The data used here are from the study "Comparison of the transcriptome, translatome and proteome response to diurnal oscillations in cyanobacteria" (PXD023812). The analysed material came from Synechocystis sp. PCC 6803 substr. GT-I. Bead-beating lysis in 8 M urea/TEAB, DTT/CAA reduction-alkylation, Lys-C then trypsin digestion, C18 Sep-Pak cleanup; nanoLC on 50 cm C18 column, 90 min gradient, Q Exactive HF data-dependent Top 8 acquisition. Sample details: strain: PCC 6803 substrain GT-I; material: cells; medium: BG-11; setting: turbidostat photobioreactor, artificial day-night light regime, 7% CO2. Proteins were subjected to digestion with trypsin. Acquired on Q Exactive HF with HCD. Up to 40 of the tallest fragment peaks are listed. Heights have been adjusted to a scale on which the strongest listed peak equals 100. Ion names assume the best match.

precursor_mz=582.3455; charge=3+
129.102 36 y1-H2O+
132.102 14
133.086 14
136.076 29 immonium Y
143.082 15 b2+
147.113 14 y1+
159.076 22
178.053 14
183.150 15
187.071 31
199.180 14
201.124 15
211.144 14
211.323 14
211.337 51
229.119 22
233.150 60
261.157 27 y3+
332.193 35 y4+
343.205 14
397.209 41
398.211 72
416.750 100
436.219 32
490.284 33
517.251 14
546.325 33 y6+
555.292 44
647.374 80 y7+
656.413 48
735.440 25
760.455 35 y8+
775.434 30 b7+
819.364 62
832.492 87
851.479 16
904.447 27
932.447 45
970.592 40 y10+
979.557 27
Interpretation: AALDYKLPIITTIAGGK, firm
Modified residues: none; Formula: C81H137N19O23; Precursor error: +0.7 ppm; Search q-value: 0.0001; Protein: Carbamoyl phosphate synthase large chain (carB, Q55756); Protein's organism: Synechocystis sp.; Measured neutral mass: 1744.015 Da; Order not fixed by the main ion series: L3-L7, P8-I9, T12-I13